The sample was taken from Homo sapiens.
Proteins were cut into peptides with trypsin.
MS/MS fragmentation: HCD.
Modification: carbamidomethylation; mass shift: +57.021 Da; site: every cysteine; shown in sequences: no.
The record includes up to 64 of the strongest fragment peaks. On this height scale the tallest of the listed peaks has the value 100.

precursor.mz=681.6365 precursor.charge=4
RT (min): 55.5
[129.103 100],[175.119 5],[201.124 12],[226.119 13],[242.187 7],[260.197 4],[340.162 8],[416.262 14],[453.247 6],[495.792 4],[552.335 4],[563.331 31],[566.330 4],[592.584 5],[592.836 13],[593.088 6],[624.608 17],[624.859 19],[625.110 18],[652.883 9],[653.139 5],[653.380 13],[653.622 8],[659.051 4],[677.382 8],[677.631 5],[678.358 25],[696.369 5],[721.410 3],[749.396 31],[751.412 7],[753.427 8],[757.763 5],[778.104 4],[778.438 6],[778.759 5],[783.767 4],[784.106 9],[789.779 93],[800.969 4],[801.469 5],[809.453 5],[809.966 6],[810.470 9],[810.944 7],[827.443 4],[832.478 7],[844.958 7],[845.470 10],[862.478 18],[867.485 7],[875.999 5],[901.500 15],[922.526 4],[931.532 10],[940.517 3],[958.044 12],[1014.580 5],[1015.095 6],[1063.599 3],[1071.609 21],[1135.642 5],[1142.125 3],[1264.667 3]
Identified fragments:
* 175.119 = y1+ +R
* 416.262 = y4+ +GLA
* 563.331 = y5+ +F
* 678.358 = y6+ +D
* 749.396 = y7+ +A
* 862.478 = y8+ +L
* 495.792 = y9++ +K
* 552.335 = y10++ +L
* 844.958 = y15++
* 901.500 = y16++ +I
* 958.044 = y17++ +L
* 1014.580 = y18++ +L
* 1071.609 = y19++ +N
* 1135.642 = y20++ +Q
* 789.779 = y21+++ +P
* 592.584 = y21++++
* 832.478 = y22+++ +K
* 624.608 = y22++++
* 652.883 = y23++++ +L
* 696.369 = b6+
* 809.453 = b7+ +L
* 810.944 = b14++
* 867.485 = b15++ +L
* 931.532 = b16++ +K
* 659.051 = b17+++ +L
* 566.330 = b10-H2O++
* 201.124 = a2+
* 677.382 = prec-NH3++++
* 226.119 = int PQ
* 242.187 = int LK
* 340.162 = int PQN
* 453.247 = int PQNL
* 592.836 = y21++++ isotope
* 593.088 = y21++++ 2nd isotope
* 624.859 = y22++++ isotope
* 625.110 = y22++++ 2nd isotope
* 653.139 = y23++++ isotope
* 677.631 = prec-NH3++++ isotope
Putative IDs:
#1 DLKPQNLLINERGELKLADFGLAR: 99%
Mods: none | Elemental formula: C121H203N35O36 | Calculated monoisotopic mass: 2722.5130 Da | Order taken from the database: N10-E14, G21-A23